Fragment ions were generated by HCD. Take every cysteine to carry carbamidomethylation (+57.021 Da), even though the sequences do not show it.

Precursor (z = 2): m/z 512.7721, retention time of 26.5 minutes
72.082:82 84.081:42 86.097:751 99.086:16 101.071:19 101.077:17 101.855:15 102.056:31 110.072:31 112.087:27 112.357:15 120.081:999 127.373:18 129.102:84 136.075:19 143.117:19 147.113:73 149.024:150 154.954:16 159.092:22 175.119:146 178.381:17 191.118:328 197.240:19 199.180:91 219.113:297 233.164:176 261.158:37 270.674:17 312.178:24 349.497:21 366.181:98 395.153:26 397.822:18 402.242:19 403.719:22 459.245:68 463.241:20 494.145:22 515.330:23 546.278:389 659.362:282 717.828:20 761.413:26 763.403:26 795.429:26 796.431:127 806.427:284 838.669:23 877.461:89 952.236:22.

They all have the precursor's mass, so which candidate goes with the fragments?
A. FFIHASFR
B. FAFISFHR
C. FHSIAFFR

Answer: B

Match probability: 99%
Labelled peaks: y1 at 175.119, y2 at 312.178, y3 at 459.245, y4 at 546.278, y5 at 659.362, y6 at 806.427, y6²⁺ at 403.719, y7 at 877.461, b2 at 219.113, b3 at 366.181, a2 at 191.118, int(FI-CO) at 233.164, int(FI) at 261.158, imm(L/I) at 86.097, imm(H) at 110.072, imm(R-NH3) at 112.087, imm(F) at 120.081